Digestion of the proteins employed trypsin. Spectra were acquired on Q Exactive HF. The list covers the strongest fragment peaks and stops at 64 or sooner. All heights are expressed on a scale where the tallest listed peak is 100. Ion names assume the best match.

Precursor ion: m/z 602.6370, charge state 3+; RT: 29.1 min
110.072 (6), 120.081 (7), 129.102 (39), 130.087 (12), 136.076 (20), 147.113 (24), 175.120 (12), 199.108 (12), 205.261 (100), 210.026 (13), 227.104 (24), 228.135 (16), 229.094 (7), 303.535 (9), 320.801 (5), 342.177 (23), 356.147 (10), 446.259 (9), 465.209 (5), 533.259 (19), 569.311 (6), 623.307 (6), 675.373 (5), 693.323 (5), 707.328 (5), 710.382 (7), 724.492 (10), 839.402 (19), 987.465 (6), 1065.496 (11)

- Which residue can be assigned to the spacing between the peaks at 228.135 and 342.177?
  A difference of 114.042 is observed; it matches asparagine (N), residue mass 114.043.

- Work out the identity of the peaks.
  y1-H2O = 129.102 | y1-NH3 = 130.087 | imm(Y) = 136.076 | y1 = 147.113 | b2 = 228.135 | b3 = 342.177 | internal PEE = 356.147 | y4 = 446.259 | y9++ = 533.259 | b5 = 569.311 | b6-NH3 = 623.307 | y6 = 710.382 | y7 = 839.402 | y9 = 1065.496

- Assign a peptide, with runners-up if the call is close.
  INNLNATPEETYEAVK, high

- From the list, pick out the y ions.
  y1, y4, y6, y7 and y9.

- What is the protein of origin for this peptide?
  Oxidative cyclase (PF0041, Q8U4N9), residues 345 to 360.

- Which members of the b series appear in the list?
  b2, b3 and b5.